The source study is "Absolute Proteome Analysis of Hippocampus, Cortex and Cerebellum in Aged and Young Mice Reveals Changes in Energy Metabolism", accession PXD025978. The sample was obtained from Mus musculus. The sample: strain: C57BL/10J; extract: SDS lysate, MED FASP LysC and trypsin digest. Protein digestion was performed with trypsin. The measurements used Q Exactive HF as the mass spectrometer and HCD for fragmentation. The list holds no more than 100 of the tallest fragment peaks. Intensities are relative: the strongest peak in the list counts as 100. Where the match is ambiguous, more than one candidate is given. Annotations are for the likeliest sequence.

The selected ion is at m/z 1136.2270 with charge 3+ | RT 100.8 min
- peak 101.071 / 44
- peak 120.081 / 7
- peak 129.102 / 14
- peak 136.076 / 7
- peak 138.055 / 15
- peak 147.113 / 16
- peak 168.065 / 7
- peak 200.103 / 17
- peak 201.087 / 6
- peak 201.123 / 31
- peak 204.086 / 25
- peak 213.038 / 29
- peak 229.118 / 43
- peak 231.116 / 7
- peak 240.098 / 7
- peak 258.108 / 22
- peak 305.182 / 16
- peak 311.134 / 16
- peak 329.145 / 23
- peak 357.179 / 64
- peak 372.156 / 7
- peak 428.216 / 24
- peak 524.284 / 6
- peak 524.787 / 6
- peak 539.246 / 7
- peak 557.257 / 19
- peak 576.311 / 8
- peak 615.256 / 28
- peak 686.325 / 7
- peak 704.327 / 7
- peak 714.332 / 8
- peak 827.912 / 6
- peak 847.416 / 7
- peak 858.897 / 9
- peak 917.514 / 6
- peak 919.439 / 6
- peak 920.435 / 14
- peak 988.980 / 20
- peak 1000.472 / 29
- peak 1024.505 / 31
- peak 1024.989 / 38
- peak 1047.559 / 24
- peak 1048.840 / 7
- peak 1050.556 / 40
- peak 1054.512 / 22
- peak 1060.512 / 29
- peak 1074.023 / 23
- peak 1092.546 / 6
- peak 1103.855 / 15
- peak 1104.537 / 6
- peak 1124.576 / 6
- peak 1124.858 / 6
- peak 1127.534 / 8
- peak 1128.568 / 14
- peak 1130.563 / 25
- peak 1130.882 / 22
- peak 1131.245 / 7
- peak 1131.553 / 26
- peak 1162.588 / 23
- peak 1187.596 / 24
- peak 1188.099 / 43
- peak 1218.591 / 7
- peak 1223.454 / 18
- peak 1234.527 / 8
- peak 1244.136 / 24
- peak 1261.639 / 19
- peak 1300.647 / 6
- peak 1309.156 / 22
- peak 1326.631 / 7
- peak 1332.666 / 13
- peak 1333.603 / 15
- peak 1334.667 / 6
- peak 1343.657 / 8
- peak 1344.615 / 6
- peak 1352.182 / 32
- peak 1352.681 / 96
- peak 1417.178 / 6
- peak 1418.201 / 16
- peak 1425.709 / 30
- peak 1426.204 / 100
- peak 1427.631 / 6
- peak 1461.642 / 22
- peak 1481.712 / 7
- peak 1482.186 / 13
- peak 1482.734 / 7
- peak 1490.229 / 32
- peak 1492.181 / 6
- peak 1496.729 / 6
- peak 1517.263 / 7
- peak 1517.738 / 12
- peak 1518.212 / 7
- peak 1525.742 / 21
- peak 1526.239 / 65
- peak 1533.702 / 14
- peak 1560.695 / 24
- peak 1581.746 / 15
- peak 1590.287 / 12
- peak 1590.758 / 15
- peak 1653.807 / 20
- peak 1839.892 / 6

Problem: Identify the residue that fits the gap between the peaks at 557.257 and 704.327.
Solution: It works out to 147.070, which fits phenylalanine (F) (residue mass 147.068).

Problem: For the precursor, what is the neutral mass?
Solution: Applying (m/z − 1.00728) × 3 yields 3405.659 Da.

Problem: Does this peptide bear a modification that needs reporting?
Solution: Yes; deamidation on N28.

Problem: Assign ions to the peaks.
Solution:
y26++ 13C	1426.204
y25++ 13C	1352.681
y28++ 13C	1526.239
b3	357.179
immonium Q	101.071
y22++ 13C	1188.099
b2	229.118
y27++	1490.229
y25++	1352.182
a2	201.123
y19++	1024.505
y26++	1425.709
y21++	1130.563
y9	1047.559
y23++	1244.136
b4	428.216
y22++	1187.596
y10	1162.588
EQA internal	329.145
y20++	1074.023
y28++	1525.742
y15	1653.807
y18++	988.980
b5	557.257
y3	305.182
EQA-H2O internal	311.134
y1	147.113
y1-H2O	129.102
y5	576.311
y25-NH3++	1343.657
immonium F	120.081
b5-H2O	539.246
b6	704.327
y27-NH3++	1481.712
immonium Y	136.076
y9++ 13C	524.787
y9++	524.284
y17	1839.892

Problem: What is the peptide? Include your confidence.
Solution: VEQAEFSELNLVAHADGTYAVDMQVLRN[Deamidated]GTK, probability 98%

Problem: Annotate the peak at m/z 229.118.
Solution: The peak at m/z 229.118 is assigned to b2, which represents the first 2 residues (VE), charge 1+.

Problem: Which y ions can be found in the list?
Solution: y1, y3, y5, y9, y10, y15, y17, y18, y19, y20, y21, y22, y23, y25, y26, y27 and y28.